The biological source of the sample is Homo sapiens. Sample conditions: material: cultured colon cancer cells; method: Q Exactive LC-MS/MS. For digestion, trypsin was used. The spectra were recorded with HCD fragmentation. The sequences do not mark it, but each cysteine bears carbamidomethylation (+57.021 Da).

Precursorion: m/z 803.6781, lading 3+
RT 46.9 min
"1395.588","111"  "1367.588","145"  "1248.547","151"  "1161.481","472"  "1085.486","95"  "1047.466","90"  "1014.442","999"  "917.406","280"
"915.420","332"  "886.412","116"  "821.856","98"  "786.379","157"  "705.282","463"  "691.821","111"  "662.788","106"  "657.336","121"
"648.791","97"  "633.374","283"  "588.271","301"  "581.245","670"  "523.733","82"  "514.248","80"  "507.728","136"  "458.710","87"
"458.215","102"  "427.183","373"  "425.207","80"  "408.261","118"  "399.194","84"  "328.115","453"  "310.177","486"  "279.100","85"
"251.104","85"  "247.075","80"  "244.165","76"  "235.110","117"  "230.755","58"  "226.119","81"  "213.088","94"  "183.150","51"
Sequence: KRDQEEEMDYAPDDVYDYK, probability 0.99
PTMs: none
Precursor mass error: +0.4 ppm
Share of listed intensity explained: 80%
Bond coverage: 11 of 18
From protein: RNA polymerase II-associated factor 1 homolog (PAF1, Q8N7H5)
Protein's organism: Homo sapiens
Precursor neutral mass: 2408.012 Da
Peak assignments:
"1395.588","111"[b11]  "1367.588","145"[n/a]  "1248.547","151"[y10]  "1161.481","472"[b9]  "1085.486","95"[y9]  "1047.466","90"[n/a]  "1014.442","999"[y8]  "917.406","280"[y7]
"915.420","332"[b7]  "886.412","116"[n/a]  "821.856","98"[n/a]  "786.379","157"[b6]  "705.282","463"[int. PDDVYD]  "691.821","111"[n/a]  "662.788","106"[b10^2]  "657.336","121"[b5]
"648.791","97"[n/a]  "633.374","283"[n/a]  "588.271","301"[y4]  "581.245","670"[b9^2]  "523.733","82"[b8^2]  "514.248","80"[n/a]  "507.728","136"[y8^2]  "458.710","87"[n/a]
"458.215","102"[b7^2]  "427.183","373"[int. PDDV]  "425.207","80"[y3]  "408.261","118"[n/a]  "399.194","84"[n/a]  "328.115","453"[int. PDD]  "310.177","486"[y2]  "279.100","85"[int. DY]
"251.104","85"[int. DY-CO]  "247.075","80"[int. MD]  "244.165","76"[n/a]  "235.110","117"[int. YA]  "230.755","58"[n/a]  "226.119","81"[n/a]  "213.088","94"[int. PD]  "183.150","51"[n/a]